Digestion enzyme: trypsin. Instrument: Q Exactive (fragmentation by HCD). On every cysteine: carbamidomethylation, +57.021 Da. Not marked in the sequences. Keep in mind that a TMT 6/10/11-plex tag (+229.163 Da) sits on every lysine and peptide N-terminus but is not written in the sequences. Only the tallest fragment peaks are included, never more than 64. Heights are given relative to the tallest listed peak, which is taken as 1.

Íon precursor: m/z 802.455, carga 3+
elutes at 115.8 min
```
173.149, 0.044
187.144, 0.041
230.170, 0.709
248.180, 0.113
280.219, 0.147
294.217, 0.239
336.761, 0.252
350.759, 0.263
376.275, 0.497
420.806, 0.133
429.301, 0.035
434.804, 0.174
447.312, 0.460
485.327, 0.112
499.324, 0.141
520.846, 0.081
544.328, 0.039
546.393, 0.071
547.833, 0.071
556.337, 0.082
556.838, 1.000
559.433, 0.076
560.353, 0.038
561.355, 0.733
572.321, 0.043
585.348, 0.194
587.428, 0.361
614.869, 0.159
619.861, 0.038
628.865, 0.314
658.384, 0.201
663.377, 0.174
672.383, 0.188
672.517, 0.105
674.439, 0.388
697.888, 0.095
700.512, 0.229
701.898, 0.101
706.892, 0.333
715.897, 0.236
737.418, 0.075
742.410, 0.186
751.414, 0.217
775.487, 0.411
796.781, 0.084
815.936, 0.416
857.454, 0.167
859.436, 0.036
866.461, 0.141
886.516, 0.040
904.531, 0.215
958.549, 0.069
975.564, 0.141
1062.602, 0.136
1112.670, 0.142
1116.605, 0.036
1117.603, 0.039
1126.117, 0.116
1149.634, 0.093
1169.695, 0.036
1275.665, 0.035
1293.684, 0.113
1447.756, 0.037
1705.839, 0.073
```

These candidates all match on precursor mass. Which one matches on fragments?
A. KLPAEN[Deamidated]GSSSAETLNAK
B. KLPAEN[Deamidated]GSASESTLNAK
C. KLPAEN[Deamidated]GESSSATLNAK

Option A. The counts of b and y ions that match are 27 for A, 21 for B and 19 for C.

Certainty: 0.99
Marked peaks: 230.17 is tag ion, 294.22 is b1(2+), 350.76 is b2(2+), 376.28 is y1, 429.30 is y2-H2O, 434.80 is b4(2+), 447.31 is y2, 499.32 is b5(2+), 544.33 is y3-NH3, 547.83 is b6-H2O(2+), 556.84 is b6(2+), 559.43 is a1, 561.36 is y3, 585.35 is b7(2+), 587.43 is b1, 619.86 is b8-H2O(2+), 628.87 is b8(2+), 663.38 is b9-H2O(2+), 672.38 is b9(2+), 672.52 is a2, 674.44 is y4, 700.51 is b2, 706.89 is b10-H2O(2+), 715.90 is b10(2+), 742.41 is b11-H2O(2+), 751.41 is b11(2+), 775.49 is y5, 796.78 is parent-NH3(3+), 815.94 is b12(2+), 857.45 is b13-H2O(2+), 866.46 is b13(2+), 886.52 is y6-H2O, 904.53 is y6, 958.55 is y7-NH3, 975.56 is y7, 1062.60 is y8, 1112.67 is b6, 1149.63 is y9, 1169.70 is b7, 1275.67 is y11-H2O, 1293.68 is y11, 1705.84 is y15